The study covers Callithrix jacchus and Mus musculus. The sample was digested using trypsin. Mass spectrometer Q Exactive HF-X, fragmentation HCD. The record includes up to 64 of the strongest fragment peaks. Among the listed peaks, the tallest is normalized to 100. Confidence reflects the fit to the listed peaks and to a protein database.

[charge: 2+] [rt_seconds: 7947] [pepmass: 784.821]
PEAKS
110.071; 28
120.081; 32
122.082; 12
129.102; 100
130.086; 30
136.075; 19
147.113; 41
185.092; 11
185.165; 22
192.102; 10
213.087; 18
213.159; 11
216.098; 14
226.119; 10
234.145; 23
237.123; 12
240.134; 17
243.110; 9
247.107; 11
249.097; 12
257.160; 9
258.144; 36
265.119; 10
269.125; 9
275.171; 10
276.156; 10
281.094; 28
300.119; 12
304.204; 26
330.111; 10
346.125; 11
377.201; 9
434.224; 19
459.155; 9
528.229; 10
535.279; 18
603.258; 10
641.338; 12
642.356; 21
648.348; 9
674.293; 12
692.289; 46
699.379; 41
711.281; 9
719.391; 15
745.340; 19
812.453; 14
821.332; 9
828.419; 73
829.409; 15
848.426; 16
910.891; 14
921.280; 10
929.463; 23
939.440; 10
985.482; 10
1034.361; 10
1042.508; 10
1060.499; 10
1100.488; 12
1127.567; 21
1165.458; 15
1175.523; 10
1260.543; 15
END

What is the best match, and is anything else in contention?
  FC[Carboxymethyl]GC[Carboxymethyl]GHEALTGTEK: 99%

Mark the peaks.
y1 (147.113) | y2 (276.156) | y3 (377.201) | y4 (434.224) | y5 (535.279) | y6 (648.348) | y7 (719.391) | y8 (848.426) | y9 (985.482) | y10 (1042.508) | y12 (1260.543) | y13^2 (711.281) | b8 (921.280) | b9 (1034.361) | y1-H2O (129.102) | y1-NH3 (130.086) | y2-H2O (258.144) | a2 (281.094) | immonium H (110.071) | immonium F (120.081)